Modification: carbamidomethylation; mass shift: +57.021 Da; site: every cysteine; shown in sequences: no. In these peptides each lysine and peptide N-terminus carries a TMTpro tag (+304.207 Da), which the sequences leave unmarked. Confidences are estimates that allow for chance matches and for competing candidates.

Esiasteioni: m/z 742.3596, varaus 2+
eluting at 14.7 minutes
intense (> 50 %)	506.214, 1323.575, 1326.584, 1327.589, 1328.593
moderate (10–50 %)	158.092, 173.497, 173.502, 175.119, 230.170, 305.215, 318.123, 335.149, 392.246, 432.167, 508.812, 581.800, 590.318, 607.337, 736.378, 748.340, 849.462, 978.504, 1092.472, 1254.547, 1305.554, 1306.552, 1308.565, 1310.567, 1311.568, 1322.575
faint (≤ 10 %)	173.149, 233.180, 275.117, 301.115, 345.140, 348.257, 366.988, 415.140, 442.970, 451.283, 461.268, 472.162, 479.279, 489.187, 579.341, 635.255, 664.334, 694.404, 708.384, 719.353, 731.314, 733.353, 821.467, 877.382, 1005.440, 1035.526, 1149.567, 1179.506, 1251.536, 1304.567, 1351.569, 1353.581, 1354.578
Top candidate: SSQELEGNCR, 99%
Elemental formula: C52[13C]7H99N17[15N]2O23S | Calculated monoisotopic mass: 1482.7057 Da | Precursor mass error: -0.7 ppm | Bonds covered: 9 of 9 | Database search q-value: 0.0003 | Protein match: Integrin beta (Itgb2, A0A9K3Y824) | Neutral mass: 1482.705 Da | Stretches of unproven order: none
Labelled peaks: y4 = 506.21 | b4 = 736.38 | y6 = 748.34 | y1 = 175.12 | y2-NH3 = 318.12 | b6 = 978.50 | b5 = 849.46 | b1 = 392.25 | y1-NH3 = 158.09 | b3 = 607.34 | y3-NH3 = 432.17 | y9 = 1092.47 | y2 = 335.15 | cleaved tag = 305.22 | y5 = 635.26 | y7 = 877.38 | a4 = 708.38 | prec-H2O^2+ = 733.35 | y4-NH3 = 489.19 | b2 = 479.28 | SQE internal = 345.14 | b4-NH3 = 719.35 | a2 = 451.28 | y8 = 1005.44 | b7 = 1035.53 | a3 = 579.34 | a5 = 821.47 | b2-H2O = 461.27 | y6-NH3 = 731.31 | b8 = 1149.57 | EGN internal = 301.12

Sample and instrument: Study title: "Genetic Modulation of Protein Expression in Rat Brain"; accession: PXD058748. Source species: Rattus norvegicus. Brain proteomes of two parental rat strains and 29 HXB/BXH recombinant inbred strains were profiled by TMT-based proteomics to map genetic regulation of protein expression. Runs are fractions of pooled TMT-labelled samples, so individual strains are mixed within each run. Sample conditions: material: whole brain. Enzyme: trypsin. Fragmentation: HCD; instrument: Orbitrap Fusion.